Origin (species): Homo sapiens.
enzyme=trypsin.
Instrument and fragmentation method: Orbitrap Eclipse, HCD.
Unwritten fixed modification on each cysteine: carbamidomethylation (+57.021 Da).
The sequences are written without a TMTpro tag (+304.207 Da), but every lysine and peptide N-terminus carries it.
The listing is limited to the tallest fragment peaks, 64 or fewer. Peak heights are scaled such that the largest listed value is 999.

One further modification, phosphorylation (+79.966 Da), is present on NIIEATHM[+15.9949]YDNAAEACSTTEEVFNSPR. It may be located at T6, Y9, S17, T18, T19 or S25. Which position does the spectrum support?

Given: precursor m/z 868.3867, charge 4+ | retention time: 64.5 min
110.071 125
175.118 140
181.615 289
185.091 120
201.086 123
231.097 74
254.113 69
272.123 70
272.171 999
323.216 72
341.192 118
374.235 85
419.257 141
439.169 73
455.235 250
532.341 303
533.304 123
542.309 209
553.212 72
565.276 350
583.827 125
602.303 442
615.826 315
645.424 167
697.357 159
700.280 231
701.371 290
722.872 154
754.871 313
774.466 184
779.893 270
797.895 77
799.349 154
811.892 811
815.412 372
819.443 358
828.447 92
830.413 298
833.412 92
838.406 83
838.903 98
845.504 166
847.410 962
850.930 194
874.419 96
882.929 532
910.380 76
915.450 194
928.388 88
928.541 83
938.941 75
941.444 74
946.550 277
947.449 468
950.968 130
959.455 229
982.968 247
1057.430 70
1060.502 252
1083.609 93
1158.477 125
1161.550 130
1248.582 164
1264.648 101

The modification resides on S25; written in full, NIIEATHM[+15.9949]YDNAAEACSTTEEVFNS[+79.9663]PR. S25, not T19, is consistent with y5 at 700.280, y6 at 799.349 and y7 at 928.388. Supporting ion data: y5 at 700.280, y6 at 799.349 and y9 at 1158.477. Fit: S25, not T18. S25 fits y5 at 700.280, y6 at 799.349 and y9 at 1158.477; the alternative, S17, fails to.

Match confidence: firm, 99%
Identified fragments: 175.118 = y1 | 272.171 = y2 | 439.169 = y3 | 553.212 = y4 | 700.280 = y5 | 799.349 = y6 | 928.388 = y7 | 1057.430 = y8 | 1158.477 = y9 | 419.257 = b1 | 532.341 = b2 | 645.424 = b3 | 774.466 = b4 | 845.504 = b5 | 946.550 = b6 | 1083.609 = b7 | 542.309 = b7++ | 615.826 = b8++ | 697.357 = b9++ | 754.871 = b10++ | 811.892 = b11++ | 847.410 = b12++ | 882.929 = b13++ | 947.449 = b14++ | 982.968 = b15++ | 341.192 = y3-H3PO4 | 455.235 = y4-H3PO4 | 602.303 = y5-H3PO4 | 701.371 = y6-H3PO4 | 830.413 = y7-H3PO4 | 910.380 = y7-H2O | 959.455 = y8-H3PO4 | 1060.502 = y9-H3PO4 | 1161.550 = y10-H3PO4 | 1248.582 = y11-H3PO4 | 928.541 = b6-H2O | 533.304 = b7-H2O++ | 838.406 = b12-H2O++ | 838.903 = b12-NH3++ | 874.419 = b13-NH3++ | 938.941 = b14-NH3++ | 201.086 = internal-EA | 231.097 = internal-TE | 254.113 = internal-AAE-H2O | 272.123 = internal-AAE | 110.071 = H immonium